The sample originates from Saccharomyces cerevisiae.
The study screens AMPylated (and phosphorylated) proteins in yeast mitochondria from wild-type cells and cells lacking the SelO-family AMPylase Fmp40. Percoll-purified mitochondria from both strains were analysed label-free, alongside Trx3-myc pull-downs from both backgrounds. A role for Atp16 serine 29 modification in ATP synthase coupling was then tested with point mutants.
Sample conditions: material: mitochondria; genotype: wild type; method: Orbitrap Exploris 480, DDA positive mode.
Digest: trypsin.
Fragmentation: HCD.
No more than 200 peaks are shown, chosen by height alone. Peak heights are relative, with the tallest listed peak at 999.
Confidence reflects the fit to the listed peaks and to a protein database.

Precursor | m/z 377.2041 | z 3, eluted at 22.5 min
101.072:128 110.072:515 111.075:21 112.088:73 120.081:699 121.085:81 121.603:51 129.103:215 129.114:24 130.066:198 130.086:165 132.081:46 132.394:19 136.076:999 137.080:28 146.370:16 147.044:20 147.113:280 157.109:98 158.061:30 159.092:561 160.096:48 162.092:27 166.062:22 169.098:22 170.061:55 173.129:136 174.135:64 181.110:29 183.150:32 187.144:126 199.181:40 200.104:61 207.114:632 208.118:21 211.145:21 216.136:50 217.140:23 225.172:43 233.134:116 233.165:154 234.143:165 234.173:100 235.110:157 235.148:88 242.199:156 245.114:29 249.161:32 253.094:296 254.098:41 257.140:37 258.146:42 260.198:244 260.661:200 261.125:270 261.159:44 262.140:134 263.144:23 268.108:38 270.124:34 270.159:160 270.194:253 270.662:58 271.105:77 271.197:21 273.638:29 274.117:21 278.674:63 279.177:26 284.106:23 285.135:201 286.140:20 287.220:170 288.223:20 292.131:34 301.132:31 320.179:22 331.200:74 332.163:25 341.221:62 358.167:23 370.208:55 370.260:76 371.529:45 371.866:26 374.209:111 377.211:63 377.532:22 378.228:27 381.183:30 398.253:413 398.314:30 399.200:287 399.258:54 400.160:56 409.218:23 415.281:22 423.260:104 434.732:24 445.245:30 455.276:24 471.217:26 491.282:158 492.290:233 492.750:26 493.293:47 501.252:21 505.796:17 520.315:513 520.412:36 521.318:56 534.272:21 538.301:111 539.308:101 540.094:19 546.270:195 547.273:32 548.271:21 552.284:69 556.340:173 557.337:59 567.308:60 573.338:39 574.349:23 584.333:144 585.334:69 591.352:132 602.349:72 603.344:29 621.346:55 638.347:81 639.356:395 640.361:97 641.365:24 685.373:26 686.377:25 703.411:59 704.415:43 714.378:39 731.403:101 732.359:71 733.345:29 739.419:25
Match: RIQWFHDK - 99%
Modified residues: none | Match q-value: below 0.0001 | Source protein: Large ribosomal subunit protein uL15m (MRPL10, P36520) | Taxon: Saccharomyces cerevisiae | Neutral mass: 1128.590 Da | Stretches of unproven order: R1-I2
Ion assignments:
147.113	y1
262.140	y2
399.200	y3
200.104	y3^2
546.270	y4
273.638	y4^2
732.359	y5
270.194	b2
398.253	b3
584.333	b4
731.403	b5
434.732	b6^2
129.103	y1-H2O
130.086	y1-NH3
245.114	y2-NH3
358.167	y5-NH3^2
567.308	b4-NH3
714.378	b5-NH3
129.114	a1
242.199	a2
370.260	a3
556.340	a4
703.411	a5
371.529	precursor-NH3^3
400.160	internal-FHD
471.217	internal-WFH
101.072	imm Q
110.072	imm H
112.088	imm R-NH3
120.081	imm F
159.092	imm W
111.075	imm H M+1
121.085	imm F M+1
160.096	imm W M+1
263.144	y2 M+1
271.197	b2 M+1
371.866	precursor-NH3^3 M+1
399.258	b3 M+1
547.273	y4 M+1
548.271	y4 M+2
585.334	b4 M+1
704.415	a5 M+1